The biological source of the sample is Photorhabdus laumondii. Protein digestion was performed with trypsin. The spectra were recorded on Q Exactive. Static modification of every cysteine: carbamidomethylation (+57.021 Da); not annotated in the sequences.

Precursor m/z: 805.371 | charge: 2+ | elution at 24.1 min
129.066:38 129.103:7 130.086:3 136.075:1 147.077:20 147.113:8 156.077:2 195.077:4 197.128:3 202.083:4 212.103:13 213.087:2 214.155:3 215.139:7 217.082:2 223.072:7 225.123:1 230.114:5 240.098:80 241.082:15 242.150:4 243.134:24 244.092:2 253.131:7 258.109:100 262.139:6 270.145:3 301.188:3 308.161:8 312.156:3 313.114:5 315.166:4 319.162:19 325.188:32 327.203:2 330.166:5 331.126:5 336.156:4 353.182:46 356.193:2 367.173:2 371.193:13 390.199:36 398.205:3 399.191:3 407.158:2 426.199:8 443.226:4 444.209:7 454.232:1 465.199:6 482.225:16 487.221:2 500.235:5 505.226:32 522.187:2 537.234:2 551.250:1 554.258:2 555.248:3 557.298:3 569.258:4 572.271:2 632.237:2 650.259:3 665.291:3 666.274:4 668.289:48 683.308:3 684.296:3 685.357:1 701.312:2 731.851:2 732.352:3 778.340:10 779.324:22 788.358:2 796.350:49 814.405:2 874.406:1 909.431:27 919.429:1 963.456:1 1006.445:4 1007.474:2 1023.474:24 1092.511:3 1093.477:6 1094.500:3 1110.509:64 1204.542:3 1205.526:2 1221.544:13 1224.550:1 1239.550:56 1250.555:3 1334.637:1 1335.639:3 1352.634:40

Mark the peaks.
258.109,b2
240.098,b2-H2O
1110.509,y10
1239.550,y11
796.350,y7
668.289,y6
353.182,b3-H2O
1352.634,y12
129.066,int. AG
390.199,y4
505.226,y5
909.431,y8
1023.474,y9
243.134,int. IE
779.324,y7-NH3
319.162,y3
482.225,b4-H2O
241.082,b2-NH3
371.193,b3
1221.544,y11-H2O
778.340,y7-H2O
147.113,y1
444.209,int. IESN
215.139,int. IE-CO
129.103,y1-H2O
262.139,y2
1093.477,y10-NH3
330.166,int. IES
230.114,a2
313.114,int. ESN-H2O
331.126,int. ESN
500.235,b4
1006.445,y9-NH3
242.150,int. QI
315.166,int. SNI
202.083,int. SN
443.226,int. SNIQ
569.258,b5-H2O
130.086,y1-NH3
214.155,int. QI-CO
312.156,int. IES-H2O
732.352,y13-H2O²⁺+i
407.158,int. QYD
731.851,y13-H2O²⁺
217.082,int. ES
356.193,int. NIQ
244.092,int. DAG
701.312,b6
225.123,int. IE-H2O
136.075,immonium Y

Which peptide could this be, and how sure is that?
EQIESNIQYDAGDK
Probability correct: 0.99